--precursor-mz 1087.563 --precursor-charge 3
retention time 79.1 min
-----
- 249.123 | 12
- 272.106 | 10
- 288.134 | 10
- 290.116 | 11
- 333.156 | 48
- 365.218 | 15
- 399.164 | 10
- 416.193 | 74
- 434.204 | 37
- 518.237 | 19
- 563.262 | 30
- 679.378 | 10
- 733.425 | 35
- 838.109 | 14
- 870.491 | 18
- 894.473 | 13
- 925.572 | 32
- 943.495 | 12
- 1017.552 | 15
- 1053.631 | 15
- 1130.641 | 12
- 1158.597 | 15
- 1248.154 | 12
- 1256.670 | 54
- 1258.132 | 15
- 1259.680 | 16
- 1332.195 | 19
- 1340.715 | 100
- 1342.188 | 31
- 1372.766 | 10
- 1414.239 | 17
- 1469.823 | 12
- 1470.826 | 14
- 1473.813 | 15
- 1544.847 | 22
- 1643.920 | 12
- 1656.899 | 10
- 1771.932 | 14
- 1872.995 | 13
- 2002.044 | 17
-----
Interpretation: NAFTFPAPVTNVENDVATLELFHGPTLAFK
Match confidence: near certain
Mods: none; Elemental formula: C152H226N36O44; Calculated mass: 3259.6554 Da; Explained intensity: 67%; Backbone bonds with an ion: 15 of 29; Organism: Photorhabdus laumondii; Precursor neutral mass: 3259.667 Da; Residues whose order the peaks leave open: N1-F3, P6-A7, P8-V9, T10-E13, N14-D15, L19-E20, G24-L27, A28-K30
Marked peaks:
249.123 FT internal
333.156 b3
365.218 y3
416.193 b4-H2O
434.204 b4
563.262 b5-H2O
733.425 y7
870.491 y8
1017.552 y9
1130.641 y10
1158.597 y21^2
1248.154 y23-NH3^2
1256.670 y23^2
1332.195 y25-NH3^2
1340.715 y25^2
1372.766 y12
1414.239 y26^2
1473.813 y13
1544.847 y14
1643.920 y15
1872.995 y17
Another precursor seems to contribute: MSAIDWESTVQPLVEQLVK (2+), giving b3 290.116, b5 518.237, y8 925.572, y9 1053.631, y13 1469.823

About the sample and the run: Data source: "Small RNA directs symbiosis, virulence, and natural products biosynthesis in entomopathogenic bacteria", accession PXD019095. organism=Photorhabdus laumondii. Digestion was done with trypsin. Instrument used: Q Exactive.